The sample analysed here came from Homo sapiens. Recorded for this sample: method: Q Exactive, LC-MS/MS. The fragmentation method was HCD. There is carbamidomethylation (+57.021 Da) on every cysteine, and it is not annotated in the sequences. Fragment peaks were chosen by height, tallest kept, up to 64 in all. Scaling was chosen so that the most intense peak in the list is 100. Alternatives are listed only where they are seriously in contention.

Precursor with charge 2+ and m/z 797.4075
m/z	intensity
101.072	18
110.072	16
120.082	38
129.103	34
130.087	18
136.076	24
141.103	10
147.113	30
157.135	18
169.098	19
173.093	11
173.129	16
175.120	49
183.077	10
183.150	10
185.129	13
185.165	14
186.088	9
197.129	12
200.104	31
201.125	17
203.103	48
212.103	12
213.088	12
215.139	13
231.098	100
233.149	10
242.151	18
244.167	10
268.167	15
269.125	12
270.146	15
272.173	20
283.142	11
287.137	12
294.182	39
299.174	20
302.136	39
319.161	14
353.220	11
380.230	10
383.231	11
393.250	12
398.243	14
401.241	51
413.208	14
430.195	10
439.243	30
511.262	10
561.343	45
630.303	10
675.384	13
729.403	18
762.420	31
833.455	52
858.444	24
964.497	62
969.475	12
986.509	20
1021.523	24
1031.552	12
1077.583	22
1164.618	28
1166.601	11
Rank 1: TEAQSLMASNPAVFK, very strong
Mods: none
Chemical formula: C69H112N18O23S
Calculated monoisotopic mass: 1592.7868 Da
Mass error: +8.5 ppm
Explained intensity: 58%
Source protein: Urocanate hydratase (UROC1, Q96N76)
Protein positions: 362-376
Organism: Homo sapiens
Observed mass: 1592.800 Da
Peak annotations: Imm-Q (101.072); Imm-F (120.082); y1-H2O (129.103); y1-NH3 (130.087); int PA-CO (141.103); y1 (147.113); int PA (169.098); int SL-CO (173.129); int AQ (200.104); int SL (201.125); a2 (203.103); int NP (212.103); b2-H2O (213.088); b2 (231.098); int PAV (268.167); int AQS-H2O (269.125); int NPA (283.142); int AQS (287.137); y2 (294.182); b3 (302.136); y3 (393.250); b4 (430.195); y5 (561.343); y6 (675.384); y7 (762.420); y8 (833.455); y9 (964.497); y10 (1077.583); y11 (1164.618)